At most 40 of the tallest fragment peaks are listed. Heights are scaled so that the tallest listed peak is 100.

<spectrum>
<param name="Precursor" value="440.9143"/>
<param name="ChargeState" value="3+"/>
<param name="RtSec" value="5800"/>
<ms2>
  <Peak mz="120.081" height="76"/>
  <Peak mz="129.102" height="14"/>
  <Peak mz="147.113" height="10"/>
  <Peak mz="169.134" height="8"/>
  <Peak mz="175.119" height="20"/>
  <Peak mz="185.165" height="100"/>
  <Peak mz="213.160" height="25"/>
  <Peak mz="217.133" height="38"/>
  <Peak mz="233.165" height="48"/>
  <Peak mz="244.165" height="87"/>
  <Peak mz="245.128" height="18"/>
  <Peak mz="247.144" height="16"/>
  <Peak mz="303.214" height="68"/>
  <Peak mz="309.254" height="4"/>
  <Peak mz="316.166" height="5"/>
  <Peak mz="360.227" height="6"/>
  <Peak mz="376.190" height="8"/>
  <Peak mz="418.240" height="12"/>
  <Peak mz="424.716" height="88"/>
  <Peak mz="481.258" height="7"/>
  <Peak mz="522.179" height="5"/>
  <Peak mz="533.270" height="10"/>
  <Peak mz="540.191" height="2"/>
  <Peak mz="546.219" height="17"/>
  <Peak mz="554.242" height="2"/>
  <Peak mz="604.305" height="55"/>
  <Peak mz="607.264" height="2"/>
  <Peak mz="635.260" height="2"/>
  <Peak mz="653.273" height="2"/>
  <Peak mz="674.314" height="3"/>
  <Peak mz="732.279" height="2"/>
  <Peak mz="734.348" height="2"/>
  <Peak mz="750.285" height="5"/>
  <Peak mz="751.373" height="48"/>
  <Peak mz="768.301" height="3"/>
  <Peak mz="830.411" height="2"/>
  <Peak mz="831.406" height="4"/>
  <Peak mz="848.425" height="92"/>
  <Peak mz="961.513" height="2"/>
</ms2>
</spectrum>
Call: LVFLPFADDKR - near certain, 99%
Modifications: none
Error: -2.0 ppm
Intensity explained: 78%
Bond coverage: 9 of 10
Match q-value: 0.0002
Protein match: X-ray repair cross-complementing protein 6 (XRCC6, P12956)
Organism: Homo sapiens
Residues the ladder does not order: L1-V2
Ion assignments:
y1	175.119
y2	303.214
y3	418.240
y4	533.270
y5	604.305
y6	751.373
y6²⁺	376.190
y7	848.425
y7²⁺	424.716
y8	961.513
y8²⁺	481.258
b2	213.160
b3	360.227
y6-NH3	734.348
y7-H2O	830.411
y7-NH3	831.406
a2	185.165
internal-PF-CO	217.133
internal-PF	245.128
internal-VF	247.144
internal-PFA	316.166
internal-PFADD	546.219
internal-PFADDK	674.314
imm F	120.081

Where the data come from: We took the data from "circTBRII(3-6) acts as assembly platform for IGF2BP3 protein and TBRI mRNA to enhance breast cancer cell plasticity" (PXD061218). The sample is from Homo sapiens. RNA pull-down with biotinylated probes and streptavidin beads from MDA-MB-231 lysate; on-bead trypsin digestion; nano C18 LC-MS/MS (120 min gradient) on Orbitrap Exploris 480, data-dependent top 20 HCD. Sample details: strain: MDA-MB-231; material: cell lysate; extract: RNA pull-down with biotinylated antisense probe, on-bead tryptic digest. The protein sample was treated with trypsin for digestion. Measured on Orbitrap Exploris 480 (HCD).